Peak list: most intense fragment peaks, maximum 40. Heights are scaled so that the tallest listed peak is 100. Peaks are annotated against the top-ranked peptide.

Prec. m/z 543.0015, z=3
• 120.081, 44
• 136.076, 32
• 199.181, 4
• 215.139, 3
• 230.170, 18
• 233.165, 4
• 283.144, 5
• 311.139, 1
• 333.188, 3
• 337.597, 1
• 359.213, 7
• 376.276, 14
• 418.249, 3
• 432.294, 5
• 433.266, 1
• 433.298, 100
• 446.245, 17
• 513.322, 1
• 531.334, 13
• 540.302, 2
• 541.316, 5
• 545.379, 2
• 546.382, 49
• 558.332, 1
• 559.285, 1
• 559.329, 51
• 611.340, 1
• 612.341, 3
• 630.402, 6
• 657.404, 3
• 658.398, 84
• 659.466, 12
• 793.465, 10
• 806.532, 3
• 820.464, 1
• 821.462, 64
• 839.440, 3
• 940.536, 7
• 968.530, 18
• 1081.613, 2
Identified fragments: 376.276 -> y1, 433.298 -> y2, 546.382 -> y3, 659.466 -> y4, 806.532 -> y5, 359.213 -> b1, 446.245 -> b2, 559.329 -> b3, 658.398 -> b4, 821.462 -> b5, 968.530 -> b6, 1081.613 -> b7, 541.316 -> b3-H2O, 418.249 -> a2, 531.334 -> a3, 630.402 -> a4, 793.465 -> a5, 940.536 -> a6, 283.144 -> internal-YF-CO, 311.139 -> internal-YF, 120.081 -> immonium F, 136.076 -> immonium Y, 230.170 -> whole tag
Top hit: [+229.1629]-ESLVYFLIGK[+229.1629]
Assignment confidence: 99%
Matched intensity: 93%
Bonds covered: 9 of 9
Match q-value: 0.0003
Source protein: Cell division cycle protein 27 homolog (CDC27, P30260)
Position in protein: 736-745
Order taken from the database: none

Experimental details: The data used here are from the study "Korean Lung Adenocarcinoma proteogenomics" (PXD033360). Biological source: Homo sapiens. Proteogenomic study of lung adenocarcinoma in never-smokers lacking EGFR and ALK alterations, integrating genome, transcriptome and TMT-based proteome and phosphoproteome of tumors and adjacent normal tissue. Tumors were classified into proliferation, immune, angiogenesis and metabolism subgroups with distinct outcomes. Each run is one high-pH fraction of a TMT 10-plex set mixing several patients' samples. The sample: material: lung tissue; clinical group: never-smoker lung adenocarcinoma without EGFR or ALK alteration; extract: tryptic peptides, high-pH reversed-phase fraction, global proteome; fraction: 6. Cleavage enzyme: trypsin. The measurements used Q Exactive as the mass spectrometer and HCD for fragmentation.